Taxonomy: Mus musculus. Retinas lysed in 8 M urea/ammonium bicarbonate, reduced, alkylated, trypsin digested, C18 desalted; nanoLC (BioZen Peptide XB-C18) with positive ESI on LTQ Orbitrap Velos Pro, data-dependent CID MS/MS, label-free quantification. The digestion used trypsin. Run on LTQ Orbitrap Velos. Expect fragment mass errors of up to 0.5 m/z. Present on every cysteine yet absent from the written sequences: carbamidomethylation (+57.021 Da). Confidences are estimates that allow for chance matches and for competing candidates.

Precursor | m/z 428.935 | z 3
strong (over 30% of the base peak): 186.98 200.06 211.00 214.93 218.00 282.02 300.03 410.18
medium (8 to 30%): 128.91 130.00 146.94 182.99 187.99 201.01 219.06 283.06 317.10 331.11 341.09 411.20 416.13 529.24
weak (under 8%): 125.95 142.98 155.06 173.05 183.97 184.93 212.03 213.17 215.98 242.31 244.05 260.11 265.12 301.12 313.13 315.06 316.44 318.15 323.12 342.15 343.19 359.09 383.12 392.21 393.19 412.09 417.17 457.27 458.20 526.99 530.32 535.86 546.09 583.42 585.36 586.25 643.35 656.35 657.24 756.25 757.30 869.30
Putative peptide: TIQDKGILVGIK - 99%
Monoisotopic mass: 1283.7813 Da; Backbone bonds with an ion: 10 of 11; Protein's organism: Mus musculus; Measured neutral mass: 1283.783 Da; Order not fixed by the main ion series: T1-I2
Peak identities:
* 128.91 = y(1)-18
* 146.94 = y(1)
* 186.98 = a(2)
* 214.93 = b(2)
* 260.11 = y(2)
* 265.12 = y(5)^2
* 300.03 = y(3)-17
* 317.10 = y(3)
* 343.19 = b(3)
* 416.13 = y(4)
* 417.17 = y(4) 13C
* 458.20 = b(4)
* 529.24 = y(5)
* 530.32 = y(5) 13C
* 535.86 = y(10)^2
* 586.25 = b(5)
* 643.35 = b(6)
* 756.25 = b(7)
* 757.30 = b(7) 13C
* 869.30 = b(8)